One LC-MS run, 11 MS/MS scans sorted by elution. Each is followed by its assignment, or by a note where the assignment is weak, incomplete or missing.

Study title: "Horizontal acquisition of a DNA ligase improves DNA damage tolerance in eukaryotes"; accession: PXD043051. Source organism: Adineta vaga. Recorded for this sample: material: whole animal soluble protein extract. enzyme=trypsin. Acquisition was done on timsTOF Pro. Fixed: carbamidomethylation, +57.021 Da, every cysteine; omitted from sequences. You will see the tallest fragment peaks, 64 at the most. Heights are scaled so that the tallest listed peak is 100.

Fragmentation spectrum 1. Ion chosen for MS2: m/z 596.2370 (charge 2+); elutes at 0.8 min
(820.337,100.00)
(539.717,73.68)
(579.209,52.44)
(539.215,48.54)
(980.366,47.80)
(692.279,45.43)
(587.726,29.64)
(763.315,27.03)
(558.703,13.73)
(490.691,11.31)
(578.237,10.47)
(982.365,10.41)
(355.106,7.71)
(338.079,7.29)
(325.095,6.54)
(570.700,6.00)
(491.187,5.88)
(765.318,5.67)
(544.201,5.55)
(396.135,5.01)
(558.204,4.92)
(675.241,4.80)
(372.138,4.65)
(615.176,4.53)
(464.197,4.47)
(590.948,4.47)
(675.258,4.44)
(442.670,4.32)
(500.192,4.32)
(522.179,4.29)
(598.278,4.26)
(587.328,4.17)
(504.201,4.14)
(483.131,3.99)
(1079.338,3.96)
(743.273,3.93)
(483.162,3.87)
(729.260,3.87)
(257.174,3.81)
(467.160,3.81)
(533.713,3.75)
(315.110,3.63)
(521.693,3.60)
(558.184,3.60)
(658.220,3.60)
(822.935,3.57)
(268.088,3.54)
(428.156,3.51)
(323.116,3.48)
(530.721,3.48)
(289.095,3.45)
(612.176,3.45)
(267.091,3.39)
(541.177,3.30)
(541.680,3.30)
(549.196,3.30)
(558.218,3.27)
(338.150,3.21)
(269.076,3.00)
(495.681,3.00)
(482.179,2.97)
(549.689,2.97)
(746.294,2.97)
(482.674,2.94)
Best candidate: NPCGANNECR
Estimated probability: 99%
Could also be: none
Precursor mass error: +3.2 ppm
Peptide ends: one end was not made by the enzyme
Explained peaks: 289.095 int(CGA); 315.110 int(PCG); 355.106 b(3)-NH3; 372.138 b(3); 464.197 y(3); 482.179 b(5)-H2O; 483.162 b(5)-NH3; 490.691 y(8)++; 500.192 b(5); 539.215 y(9)++; 578.237 y(4); 587.726 p-NH3++; 675.258 y(5)-NH3; 692.279 y(5); 746.294 y(6)-NH3; 763.315 y(6); 820.337 y(7); 980.366 y(8)

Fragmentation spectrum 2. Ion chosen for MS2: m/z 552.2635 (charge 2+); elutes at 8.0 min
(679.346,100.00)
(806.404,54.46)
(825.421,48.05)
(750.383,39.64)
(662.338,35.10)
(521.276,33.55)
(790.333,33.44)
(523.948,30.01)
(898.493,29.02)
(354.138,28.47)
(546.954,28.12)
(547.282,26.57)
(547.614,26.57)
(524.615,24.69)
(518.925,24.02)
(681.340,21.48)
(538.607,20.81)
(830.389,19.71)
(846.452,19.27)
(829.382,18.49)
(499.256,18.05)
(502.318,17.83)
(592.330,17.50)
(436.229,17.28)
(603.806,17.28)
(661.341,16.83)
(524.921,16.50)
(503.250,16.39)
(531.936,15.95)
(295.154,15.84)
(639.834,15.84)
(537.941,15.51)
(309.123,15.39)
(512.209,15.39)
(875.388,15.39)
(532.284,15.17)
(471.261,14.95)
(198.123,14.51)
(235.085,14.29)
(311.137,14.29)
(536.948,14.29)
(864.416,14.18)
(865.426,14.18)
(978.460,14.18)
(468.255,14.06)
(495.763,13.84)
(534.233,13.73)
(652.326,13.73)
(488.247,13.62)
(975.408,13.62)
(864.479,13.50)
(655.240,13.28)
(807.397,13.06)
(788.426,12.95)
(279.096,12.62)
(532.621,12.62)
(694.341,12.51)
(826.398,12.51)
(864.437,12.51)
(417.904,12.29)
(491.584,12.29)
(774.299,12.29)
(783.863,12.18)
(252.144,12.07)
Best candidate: AN(-17.03)ANASAMDKK
Estimated probability: 50%
Could also be: none
Explained peaks: 354.138 b(4); 512.209 b(6); 521.276 y(4); 661.341 y(6)-H2O; 679.346 y(6); 750.383 y(7); 864.416 y(8); 865.426 y(8) 13C

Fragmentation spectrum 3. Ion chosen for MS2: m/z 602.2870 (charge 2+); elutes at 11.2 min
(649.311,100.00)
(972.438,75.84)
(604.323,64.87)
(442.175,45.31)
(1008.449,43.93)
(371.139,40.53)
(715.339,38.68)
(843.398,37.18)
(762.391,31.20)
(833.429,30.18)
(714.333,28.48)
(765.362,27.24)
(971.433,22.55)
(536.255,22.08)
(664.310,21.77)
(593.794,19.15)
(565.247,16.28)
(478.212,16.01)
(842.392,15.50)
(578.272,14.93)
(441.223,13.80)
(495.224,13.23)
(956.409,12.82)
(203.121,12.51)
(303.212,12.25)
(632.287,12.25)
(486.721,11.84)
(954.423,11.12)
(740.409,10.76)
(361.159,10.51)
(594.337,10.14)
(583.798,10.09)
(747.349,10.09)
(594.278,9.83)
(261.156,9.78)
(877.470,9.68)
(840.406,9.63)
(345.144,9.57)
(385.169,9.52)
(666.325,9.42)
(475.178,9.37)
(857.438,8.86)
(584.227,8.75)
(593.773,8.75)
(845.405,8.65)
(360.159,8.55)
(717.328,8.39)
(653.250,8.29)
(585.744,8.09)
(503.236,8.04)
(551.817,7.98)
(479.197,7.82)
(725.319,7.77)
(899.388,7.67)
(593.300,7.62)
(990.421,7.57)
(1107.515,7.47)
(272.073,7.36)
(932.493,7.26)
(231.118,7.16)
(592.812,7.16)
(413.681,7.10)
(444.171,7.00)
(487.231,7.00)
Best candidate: (-18.01)-ECVAIACDKR
Estimated probability: 90%
Could also be: none
Precursor mass error: +4.8 ppm
Explained peaks: 272.073 b(2); 303.212 y(2); 371.139 b(3); 442.175 b(4); 578.272 y(4); 593.773 p-NH3++; 594.278 p-NH3++ 13C; 632.287 y(5)-NH3; 649.311 y(5); 762.391 y(6); 833.429 y(7); 932.493 y(8)

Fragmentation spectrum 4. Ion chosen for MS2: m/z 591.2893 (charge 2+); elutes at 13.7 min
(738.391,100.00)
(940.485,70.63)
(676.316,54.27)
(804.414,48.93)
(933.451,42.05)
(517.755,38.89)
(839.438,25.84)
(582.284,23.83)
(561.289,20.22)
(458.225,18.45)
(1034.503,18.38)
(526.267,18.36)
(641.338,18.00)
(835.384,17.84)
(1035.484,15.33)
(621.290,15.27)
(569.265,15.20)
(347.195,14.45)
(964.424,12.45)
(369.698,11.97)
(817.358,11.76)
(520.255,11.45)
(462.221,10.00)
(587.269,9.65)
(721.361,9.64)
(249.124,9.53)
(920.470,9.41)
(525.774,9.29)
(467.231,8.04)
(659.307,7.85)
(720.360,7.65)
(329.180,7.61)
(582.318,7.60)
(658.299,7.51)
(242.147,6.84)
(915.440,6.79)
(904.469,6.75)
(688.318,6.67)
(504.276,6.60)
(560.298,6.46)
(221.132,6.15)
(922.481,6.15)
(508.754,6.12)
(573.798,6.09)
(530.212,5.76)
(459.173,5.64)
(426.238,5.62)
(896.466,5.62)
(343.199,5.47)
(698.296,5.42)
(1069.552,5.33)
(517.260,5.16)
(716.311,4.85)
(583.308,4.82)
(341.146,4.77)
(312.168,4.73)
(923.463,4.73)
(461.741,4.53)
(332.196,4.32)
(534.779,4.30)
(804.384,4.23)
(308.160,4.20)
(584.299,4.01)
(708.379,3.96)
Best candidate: no confident match

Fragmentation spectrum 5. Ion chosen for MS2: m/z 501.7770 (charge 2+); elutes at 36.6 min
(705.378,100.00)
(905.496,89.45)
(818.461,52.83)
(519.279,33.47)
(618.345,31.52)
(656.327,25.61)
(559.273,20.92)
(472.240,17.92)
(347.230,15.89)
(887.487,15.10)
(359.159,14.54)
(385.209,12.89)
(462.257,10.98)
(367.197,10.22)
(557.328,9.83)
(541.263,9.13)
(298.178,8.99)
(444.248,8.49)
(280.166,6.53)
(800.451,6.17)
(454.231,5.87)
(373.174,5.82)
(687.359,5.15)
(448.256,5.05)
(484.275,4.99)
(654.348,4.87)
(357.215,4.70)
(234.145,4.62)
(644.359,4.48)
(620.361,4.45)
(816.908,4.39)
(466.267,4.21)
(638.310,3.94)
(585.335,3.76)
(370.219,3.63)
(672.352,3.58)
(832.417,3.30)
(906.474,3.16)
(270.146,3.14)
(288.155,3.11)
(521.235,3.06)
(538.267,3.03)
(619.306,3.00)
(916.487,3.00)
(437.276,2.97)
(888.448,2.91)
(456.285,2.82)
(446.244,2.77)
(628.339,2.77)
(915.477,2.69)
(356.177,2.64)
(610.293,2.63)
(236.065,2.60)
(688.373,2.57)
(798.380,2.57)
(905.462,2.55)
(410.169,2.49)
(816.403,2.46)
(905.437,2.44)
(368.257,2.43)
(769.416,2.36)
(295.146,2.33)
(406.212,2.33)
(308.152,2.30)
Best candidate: PSLSVGDISK
Estimated probability: 99%
Could also be: none
Precursor mass error: +0.1 ppm
Peptide ends: one end was not made by the enzyme
Explained peaks: 234.145 y(2); 270.146 int(SLS-H2O); 280.166 b(3)-H2O; 288.155 int(SLS); 298.178 b(3); 347.230 y(3); 357.215 a(4); 359.159 int(SVGD); 367.197 b(4)-H2O; 373.174 int(GDIS); 385.209 b(4); 444.248 y(4)-H2O; 456.285 a(5); 462.257 y(4); 466.267 b(5)-H2O; 484.275 b(5); 519.279 y(5); 618.345 y(6); 638.310 b(7)-H2O; 656.327 b(7); 705.378 y(7); 769.416 b(8); 800.451 y(8)-H2O; 818.461 y(8); 887.487 y(9)-H2O; 905.496 y(9)

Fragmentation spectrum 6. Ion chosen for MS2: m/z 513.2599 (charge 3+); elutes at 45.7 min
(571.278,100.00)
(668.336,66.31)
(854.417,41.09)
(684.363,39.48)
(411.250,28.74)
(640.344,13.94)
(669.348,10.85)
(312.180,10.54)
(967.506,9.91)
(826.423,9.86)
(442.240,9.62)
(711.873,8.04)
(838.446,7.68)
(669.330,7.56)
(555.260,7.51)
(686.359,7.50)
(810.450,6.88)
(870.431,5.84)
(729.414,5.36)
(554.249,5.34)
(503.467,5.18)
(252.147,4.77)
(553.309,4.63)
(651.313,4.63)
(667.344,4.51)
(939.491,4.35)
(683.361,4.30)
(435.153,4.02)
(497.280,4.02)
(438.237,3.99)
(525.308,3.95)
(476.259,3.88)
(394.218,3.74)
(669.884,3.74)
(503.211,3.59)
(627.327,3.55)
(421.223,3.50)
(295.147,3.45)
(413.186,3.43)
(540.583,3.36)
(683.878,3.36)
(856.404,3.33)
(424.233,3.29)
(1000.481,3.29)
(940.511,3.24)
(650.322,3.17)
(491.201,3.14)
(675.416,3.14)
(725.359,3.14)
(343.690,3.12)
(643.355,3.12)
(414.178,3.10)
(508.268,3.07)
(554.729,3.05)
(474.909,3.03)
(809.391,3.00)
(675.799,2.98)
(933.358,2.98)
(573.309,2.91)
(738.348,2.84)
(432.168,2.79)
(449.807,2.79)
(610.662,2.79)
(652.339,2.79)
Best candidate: N(+0.98)GIRPEWLCVHR
Estimated probability: 99%
Could also be: none
Precursor mass error: -2.7 ppm
Explained peaks: 295.147 y(2)-NH3; 312.180 y(2); 394.218 y(3)-NH3; 411.250 y(3); 413.186 int(PEW); 424.233 b(4)-H2O; 442.240 b(4); 554.249 y(4)-NH3; 555.260 b(9)-H2O++; 571.278 y(4); 640.344 a(6); 650.322 b(6)-H2O; 651.313 b(6)-NH3; 667.344 y(5)-NH3; 668.336 b(6); 683.361 y(10)++; 684.363 y(5); 711.873 y(11)++; 826.423 a(7); 854.417 b(7); 870.431 y(6); 967.506 b(8)

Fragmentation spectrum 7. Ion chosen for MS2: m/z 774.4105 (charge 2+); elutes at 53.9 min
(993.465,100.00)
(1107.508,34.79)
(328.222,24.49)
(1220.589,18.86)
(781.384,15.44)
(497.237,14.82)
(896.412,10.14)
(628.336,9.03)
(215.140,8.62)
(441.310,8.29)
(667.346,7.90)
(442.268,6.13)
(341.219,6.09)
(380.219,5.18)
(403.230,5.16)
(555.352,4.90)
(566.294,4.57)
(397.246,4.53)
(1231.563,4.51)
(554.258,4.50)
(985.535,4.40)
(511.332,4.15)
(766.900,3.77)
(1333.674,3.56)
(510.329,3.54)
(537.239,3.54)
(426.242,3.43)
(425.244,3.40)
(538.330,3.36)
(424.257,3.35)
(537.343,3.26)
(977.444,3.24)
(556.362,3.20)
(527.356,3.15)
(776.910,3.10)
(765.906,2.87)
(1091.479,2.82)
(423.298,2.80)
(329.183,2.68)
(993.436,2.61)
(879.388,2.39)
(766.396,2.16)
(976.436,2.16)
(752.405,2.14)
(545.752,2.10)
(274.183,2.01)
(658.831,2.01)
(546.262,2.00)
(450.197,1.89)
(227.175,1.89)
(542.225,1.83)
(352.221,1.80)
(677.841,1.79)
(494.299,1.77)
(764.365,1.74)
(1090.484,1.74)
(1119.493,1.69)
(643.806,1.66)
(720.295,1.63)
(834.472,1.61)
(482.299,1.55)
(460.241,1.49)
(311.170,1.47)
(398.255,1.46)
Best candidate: TLILNPDNTYEVR
Estimated probability: 99%
Could also be: none
Precursor mass error: +4.7 ppm
Peptide ends: one end was not made by the enzyme
Explained peaks: 215.140 b(2); 227.175 int(LI); 328.222 b(3); 341.219 int(ILN); 403.230 y(3); 423.298 b(4)-H2O; 441.310 b(4); 497.237 y(8)++; 527.356 a(5); 537.343 b(5)-H2O; 538.330 b(5)-NH3; 554.258 y(9)++; 555.352 b(5); 566.294 y(4); 658.831 y(11)-NH3++; 667.346 y(5); 764.365 y(6)-NH3; 781.384 y(6); 879.388 y(7)-NH3; 896.412 y(7); 976.436 y(8)-NH3; 993.465 y(8); 1090.484 y(9)-NH3; 1107.508 y(9); 1220.589 y(10); 1333.674 y(11)

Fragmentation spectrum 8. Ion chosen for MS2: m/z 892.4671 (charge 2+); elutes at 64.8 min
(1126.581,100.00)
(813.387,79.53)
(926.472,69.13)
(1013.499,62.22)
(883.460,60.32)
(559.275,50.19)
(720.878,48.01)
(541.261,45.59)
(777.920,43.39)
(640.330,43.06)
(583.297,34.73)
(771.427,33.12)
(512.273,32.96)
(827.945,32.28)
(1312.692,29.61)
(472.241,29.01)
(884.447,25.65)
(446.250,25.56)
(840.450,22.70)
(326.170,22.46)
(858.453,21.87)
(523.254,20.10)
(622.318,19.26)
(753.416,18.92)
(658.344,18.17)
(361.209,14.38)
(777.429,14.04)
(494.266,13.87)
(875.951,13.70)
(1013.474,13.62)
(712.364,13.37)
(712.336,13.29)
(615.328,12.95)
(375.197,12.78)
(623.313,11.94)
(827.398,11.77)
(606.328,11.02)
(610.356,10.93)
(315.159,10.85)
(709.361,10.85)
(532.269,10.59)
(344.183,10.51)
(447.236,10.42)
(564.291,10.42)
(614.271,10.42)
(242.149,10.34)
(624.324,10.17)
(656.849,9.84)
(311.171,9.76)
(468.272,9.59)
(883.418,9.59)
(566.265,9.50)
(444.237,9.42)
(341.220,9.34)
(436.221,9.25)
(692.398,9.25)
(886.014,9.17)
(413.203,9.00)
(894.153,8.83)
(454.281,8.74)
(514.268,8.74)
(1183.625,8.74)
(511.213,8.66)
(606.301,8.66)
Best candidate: no confident match

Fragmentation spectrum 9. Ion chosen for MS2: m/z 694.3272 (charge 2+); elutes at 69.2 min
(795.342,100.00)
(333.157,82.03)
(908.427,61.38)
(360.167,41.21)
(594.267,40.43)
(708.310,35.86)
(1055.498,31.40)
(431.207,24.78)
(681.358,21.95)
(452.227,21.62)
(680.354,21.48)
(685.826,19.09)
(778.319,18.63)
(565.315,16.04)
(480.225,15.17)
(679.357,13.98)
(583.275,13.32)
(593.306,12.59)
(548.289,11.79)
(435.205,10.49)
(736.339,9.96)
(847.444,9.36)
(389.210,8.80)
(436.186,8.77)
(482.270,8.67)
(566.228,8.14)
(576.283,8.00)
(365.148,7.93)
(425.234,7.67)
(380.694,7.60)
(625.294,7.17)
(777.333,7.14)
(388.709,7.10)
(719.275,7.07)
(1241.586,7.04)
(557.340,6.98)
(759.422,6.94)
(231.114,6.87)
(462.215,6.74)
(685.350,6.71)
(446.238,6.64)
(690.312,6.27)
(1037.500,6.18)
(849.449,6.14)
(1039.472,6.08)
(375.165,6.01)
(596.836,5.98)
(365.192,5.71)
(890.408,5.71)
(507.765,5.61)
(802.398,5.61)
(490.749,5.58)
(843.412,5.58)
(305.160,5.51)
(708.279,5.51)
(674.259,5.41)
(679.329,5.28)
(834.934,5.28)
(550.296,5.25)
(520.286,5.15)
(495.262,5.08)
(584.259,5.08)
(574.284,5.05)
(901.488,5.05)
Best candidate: FGQFLSNYAFGH
Estimated probability: 99%
Could also be: none
Precursor mass error: +3.0 ppm
Peptide ends: one end was not made by the enzyme
Explained peaks: 305.160 a(3); 333.157 b(3); 360.167 y(3); 365.148 int(SNY); 431.207 y(4); 436.186 int(SNYA); 446.238 int(GQFL); 452.227 a(4); 462.215 b(4)-H2O; 480.225 b(4); 565.315 a(5); 576.283 b(5)-NH3; 583.275 y(10)-H2O++; 593.306 b(5); 594.267 y(5); 708.310 y(6); 777.333 y(7)-H2O; 778.319 y(7)-NH3; 795.342 y(7); 890.408 y(8)-H2O; 908.427 y(8); 1055.498 y(9)

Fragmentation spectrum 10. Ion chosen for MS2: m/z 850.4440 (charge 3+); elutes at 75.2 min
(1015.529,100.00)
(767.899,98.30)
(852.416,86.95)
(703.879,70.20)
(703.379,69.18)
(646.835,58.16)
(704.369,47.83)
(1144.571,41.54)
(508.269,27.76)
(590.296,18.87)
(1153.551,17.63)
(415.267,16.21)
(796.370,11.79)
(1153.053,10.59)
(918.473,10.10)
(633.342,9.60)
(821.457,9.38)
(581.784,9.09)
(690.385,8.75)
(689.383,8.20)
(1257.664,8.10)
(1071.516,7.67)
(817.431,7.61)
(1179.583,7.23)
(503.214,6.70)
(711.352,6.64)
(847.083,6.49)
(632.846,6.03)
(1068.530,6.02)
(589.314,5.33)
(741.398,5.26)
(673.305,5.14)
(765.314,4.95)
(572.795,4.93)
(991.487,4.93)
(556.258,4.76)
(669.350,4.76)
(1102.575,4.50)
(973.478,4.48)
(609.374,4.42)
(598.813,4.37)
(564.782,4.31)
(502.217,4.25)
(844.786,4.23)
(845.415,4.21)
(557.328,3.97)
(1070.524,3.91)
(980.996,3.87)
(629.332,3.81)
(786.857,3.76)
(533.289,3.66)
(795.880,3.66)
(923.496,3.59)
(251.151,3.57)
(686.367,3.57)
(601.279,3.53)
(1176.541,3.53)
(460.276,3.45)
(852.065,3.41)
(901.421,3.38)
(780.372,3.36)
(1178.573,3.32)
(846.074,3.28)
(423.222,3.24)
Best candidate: KGSK(+14.02)PPPDGWDLIEPTLDELE(+14.02)GK
Estimated probability: 35%
Could also be: K(+14.02)GSKPPPDGWDLIEPTLDELE(+14.02)GK - 35%; KGSK(+14.02)PPPDGWDLIEPTLDE(+14.02)LEGK - 5%; K(+14.02)GSKPPPDGWDLIEPTLDE(+14.02)LEGK - 5%
Explained peaks (first sequence): 415.267 b(4); 460.276 y(4); 508.269 y(9)++; 556.258 int(PTLDE); 572.795 y(10)++; 581.784 b(11)-NH3++; 589.314 y(5); 590.296 b(11)++; 609.374 b(6); 629.332 y(11)++; 646.835 b(12)++; 669.350 int(PTLDEL); 703.379 b(13)++; 703.879 b(13)++ 13C; 767.899 b(14)++; 817.431 y(7); 821.457 b(8); 918.473 y(8); 923.496 b(17)++; 980.996 b(18)++; 1015.529 y(9); 1144.571 y(10); 1179.583 b(11); 1257.664 y(11)

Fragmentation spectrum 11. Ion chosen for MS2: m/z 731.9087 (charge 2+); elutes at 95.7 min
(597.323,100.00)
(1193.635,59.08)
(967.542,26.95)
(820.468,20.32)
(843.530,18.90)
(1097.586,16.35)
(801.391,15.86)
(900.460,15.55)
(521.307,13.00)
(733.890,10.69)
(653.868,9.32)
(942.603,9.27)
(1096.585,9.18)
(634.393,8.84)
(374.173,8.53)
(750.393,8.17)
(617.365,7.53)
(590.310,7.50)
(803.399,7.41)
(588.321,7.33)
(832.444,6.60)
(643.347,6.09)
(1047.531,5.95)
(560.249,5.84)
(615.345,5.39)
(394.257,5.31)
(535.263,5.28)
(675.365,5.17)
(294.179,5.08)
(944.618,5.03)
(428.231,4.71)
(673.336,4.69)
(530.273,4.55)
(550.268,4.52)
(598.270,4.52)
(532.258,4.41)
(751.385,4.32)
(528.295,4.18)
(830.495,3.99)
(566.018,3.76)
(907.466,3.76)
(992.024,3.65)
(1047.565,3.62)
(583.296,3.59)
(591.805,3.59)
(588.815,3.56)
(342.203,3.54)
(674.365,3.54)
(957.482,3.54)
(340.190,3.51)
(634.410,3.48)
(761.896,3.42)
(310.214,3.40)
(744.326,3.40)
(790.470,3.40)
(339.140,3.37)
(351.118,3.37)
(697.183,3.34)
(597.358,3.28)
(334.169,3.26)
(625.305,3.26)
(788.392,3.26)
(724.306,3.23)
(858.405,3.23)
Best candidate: VGIPEFWLQVFK
Estimated probability: 99%
Could also be: none
Precursor mass error: +0.6 ppm
Peptide ends: one end was not made by the enzyme
Explained peaks: 294.179 y(2); 340.190 int(IPE); 374.173 int(PEF); 428.231 int(WLQ); 521.307 y(4); 560.249 int(PEFW); 588.321 y(9)-H2O++; 588.815 y(9)-NH3++; 597.323 y(9)++; 617.365 y(5)-NH3; 634.393 y(5); 643.347 b(6); 653.868 y(10)++; 673.336 int(PEFWL); 801.391 int(PEFWLQ); 820.468 y(6); 967.542 y(7); 1096.585 y(8); 1193.635 y(9)